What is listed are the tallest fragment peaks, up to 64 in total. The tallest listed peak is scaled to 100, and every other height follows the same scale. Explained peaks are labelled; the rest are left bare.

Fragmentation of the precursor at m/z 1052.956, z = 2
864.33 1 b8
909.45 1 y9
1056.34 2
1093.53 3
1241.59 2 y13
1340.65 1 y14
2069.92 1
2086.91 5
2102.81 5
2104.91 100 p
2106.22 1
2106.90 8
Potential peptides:
* AC(+57.02)N(+0.98)AAM(+15.99)EVSTGSTSSGSTEIK, 0.55
Observed mass: 2103.897 Da

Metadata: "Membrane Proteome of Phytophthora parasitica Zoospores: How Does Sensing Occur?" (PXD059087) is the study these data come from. organism=Phytophthora nicotianae. Conditions of this sample: material: zoospore flagella membrane fraction; time: zoospore stage; medium: V8 liquid medium, then 2% water agar for 7 days, zoospores released in water; extract: membrane-enriched (Mem-PER), SDS-PAGE gel band in-gel tryptic digest. Protease for the digest: trypsin. Mass spectrometer: timsTOF Pro.